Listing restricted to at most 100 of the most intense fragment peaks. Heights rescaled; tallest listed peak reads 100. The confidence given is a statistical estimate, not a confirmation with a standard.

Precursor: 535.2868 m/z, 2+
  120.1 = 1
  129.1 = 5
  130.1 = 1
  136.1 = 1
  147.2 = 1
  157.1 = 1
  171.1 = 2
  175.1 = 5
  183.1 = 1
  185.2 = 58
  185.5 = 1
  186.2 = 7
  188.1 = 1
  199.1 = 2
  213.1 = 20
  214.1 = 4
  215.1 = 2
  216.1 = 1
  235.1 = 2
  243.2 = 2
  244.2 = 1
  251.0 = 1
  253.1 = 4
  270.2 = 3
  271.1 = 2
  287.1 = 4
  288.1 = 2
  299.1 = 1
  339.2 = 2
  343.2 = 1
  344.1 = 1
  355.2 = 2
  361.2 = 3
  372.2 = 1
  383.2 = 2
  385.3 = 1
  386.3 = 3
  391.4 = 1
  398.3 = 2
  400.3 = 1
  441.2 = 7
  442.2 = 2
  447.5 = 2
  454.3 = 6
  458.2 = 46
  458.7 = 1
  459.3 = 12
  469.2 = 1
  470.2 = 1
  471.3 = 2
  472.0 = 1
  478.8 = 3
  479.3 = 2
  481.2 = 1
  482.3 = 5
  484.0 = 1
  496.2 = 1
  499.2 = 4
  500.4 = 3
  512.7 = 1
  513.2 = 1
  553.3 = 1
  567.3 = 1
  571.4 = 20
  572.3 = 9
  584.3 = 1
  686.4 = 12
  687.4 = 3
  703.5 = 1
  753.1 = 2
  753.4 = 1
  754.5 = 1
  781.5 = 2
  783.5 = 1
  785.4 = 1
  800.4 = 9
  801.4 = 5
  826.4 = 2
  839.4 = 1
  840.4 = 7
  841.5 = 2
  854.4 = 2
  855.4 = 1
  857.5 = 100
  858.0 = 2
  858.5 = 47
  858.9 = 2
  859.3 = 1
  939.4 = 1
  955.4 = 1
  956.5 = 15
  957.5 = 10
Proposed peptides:
1. IVGNDIPGER, probability 0.99
Modified residues: none | Molecular formula: C45H76N14O16 | Calculated monoisotopic mass: 1068.5564 Da | Mass error: +2.5 ppm | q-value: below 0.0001 | Species: Nitrosopumilus maritimus | Precursor neutral mass: 1068.559 Da | Stretches of unproven order: G8-E9
Ions assigned: 175.1 (y1); 185.2 (a2); 213.1 (b2); 253.1 (b3-NH3); 270.2 (b3); 287.1 (y2-NH3); 361.2 (y3); 441.2 (y4-NH3); 442.2 (y4-NH3+i); 458.2 (y4); 478.8 (y9^2); 482.3 (b5-NH3); 499.2 (b5); 571.4 (y5); 572.3 (y5+i); 686.4 (y6); 687.4 (y6+i); 800.4 (y7); 801.4 (y7+i); 840.4 (y8-NH3); 841.5 (y8-NH3+i); 857.5 (y8); 956.5 (y9); 957.5 (y9+i)

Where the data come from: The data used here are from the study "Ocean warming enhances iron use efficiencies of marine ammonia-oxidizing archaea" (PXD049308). The analysed material came from Nitrosopumilus maritimus SCM1. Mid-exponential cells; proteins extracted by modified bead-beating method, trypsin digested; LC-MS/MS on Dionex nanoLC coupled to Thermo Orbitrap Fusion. The sample: strain: SCM1; material: whole cells; medium: trace metal clean medium with 1 mM ammonia. Proteins were digested with trypsin. Data were collected on Orbitrap Fusion. Fragments were measured at unit resolution, so match them within 0.5 m/z.